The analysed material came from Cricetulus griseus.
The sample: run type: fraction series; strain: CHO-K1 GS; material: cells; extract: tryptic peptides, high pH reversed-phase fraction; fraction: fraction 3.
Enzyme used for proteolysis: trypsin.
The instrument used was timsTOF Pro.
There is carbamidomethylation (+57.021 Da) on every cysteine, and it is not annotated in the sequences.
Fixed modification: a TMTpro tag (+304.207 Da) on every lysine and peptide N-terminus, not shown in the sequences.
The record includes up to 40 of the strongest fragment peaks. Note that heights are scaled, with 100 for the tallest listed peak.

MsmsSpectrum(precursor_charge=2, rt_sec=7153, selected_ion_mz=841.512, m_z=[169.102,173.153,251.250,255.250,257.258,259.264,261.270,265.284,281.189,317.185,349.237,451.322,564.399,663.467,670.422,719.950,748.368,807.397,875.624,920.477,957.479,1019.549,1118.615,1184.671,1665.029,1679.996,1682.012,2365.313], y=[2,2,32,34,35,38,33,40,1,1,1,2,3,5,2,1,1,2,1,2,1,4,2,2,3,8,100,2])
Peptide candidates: {"MQNELVVLK": "good, 90%"}
Formula: C63[13C]14H134N14[15N]4O20S | Calculated mass: 1681.0094 Da | Bond coverage: 5 of 8 | Protein match: IKBKB interacting protein (Ikbip, G3I2N0) | Organism: Cricetulus griseus | Stretches of unproven order: M1-E4
Assignments:
y1 451.322
y2 564.399
y3 663.467
b4 807.397
y5 875.624
b5 920.477
b6 1019.549
b7 1118.615
p 1682.012